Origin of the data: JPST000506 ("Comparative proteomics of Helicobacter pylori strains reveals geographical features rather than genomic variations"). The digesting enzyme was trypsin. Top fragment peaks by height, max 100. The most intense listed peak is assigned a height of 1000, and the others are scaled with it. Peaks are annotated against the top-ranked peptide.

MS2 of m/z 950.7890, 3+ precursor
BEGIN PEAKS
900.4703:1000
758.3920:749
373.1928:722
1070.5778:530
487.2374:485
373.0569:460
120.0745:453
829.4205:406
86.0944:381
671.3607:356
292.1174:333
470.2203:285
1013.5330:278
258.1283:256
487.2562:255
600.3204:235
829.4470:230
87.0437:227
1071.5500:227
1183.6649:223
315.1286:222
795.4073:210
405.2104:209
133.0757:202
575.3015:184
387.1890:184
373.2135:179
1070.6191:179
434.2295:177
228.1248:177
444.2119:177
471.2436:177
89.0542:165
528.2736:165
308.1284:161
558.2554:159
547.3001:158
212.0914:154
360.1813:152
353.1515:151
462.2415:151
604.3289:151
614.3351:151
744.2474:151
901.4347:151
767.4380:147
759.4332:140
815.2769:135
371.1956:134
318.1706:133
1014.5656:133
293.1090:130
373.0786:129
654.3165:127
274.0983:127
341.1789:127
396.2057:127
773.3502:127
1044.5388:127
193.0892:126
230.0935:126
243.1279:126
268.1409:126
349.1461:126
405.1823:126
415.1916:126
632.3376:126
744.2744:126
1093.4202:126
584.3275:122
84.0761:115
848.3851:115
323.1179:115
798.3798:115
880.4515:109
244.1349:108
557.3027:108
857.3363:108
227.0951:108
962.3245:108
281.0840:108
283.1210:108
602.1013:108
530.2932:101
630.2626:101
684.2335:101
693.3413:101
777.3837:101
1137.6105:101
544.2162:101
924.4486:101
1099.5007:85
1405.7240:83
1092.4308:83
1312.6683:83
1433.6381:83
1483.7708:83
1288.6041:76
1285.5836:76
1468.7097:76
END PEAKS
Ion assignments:
y3 +PEK 373.2135
y4 +N 487.2562
y6 +AL 671.3607
y7 +S 758.3920
y8 +A 829.4470
y9 +A 900.4703
y11 +GI 1070.5778
y12 +L 1183.6649
b4 405.2104
b5 +G 462.2415
b7 +LG 632.3376
b8 +Y 795.4073
b9 +E 924.4486
y4-NH3 470.2203
y7-NH3^2 371.1956
b6-H2O 557.3027
b7-H2O 614.3351
b8-H2O 777.3837
immonium L/I 86.0944
Call: SGFLGLGYELDDNDGNLGIAASALNPEK [high, 90%]
PTMs: none; Formula: C124H192N32O45; Precursor mass error: -9.4 ppm; Intensity explained: 29%; Bond coverage: 13 of 27